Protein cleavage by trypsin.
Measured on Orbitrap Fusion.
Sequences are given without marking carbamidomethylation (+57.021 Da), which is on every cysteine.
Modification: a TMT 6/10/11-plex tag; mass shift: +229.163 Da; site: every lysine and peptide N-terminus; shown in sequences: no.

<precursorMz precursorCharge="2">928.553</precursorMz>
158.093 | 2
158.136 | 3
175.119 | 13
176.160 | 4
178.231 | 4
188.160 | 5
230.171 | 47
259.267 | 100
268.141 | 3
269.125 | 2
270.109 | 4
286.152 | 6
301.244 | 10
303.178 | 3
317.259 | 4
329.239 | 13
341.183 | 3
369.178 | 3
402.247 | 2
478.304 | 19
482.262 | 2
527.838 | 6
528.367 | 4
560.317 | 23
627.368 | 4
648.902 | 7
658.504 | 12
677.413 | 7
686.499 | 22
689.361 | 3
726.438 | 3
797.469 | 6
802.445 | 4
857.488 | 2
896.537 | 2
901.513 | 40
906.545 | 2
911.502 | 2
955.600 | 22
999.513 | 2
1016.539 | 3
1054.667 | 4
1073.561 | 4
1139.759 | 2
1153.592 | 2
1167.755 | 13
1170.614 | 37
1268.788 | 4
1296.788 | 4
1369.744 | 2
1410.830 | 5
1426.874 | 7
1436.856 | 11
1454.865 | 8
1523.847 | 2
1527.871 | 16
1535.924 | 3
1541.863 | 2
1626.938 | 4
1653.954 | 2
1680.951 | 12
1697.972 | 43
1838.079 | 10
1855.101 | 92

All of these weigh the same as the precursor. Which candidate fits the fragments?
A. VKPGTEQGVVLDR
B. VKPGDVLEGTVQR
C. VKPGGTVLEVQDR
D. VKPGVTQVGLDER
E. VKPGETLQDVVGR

Answer: B, VKPGDVLEGTVQR. Matching b and y ions: 7 for A, 21 for B, 7 for C, 7 for D and 7 for E.

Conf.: confident
Identified fragments: 230.171 -> tag ion, 901.513 -> y8, 1170.614 -> y11, 560.317 -> y5, 686.499 -> b2, 955.600 -> b5, 1527.871 -> y12, 175.119 -> y1, 1167.755 -> b7, 329.239 -> b1, 658.504 -> a2, 1436.856 -> b10-H2O, 301.244 -> a1, 1454.865 -> b10, 677.413 -> b9++, 1426.874 -> a10, 648.902 -> b8++, 527.838 -> b6++, 286.152 -> y2-NH3, 627.368 -> int. KPGD, 1054.667 -> b6, 1296.788 -> b8, 270.109 -> int. PGD, 1073.561 -> y10, 802.445 -> y7, 1535.924 -> b11-H2O, 1016.539 -> y9, 369.178 -> int. PGDV, 303.178 -> y2, 689.361 -> y6, 1153.592 -> y11-NH3, 1139.759 -> a7, 482.262 -> int. PGDVL, 999.513 -> y9-NH3, 402.247 -> y3, 158.093 -> y1-NH3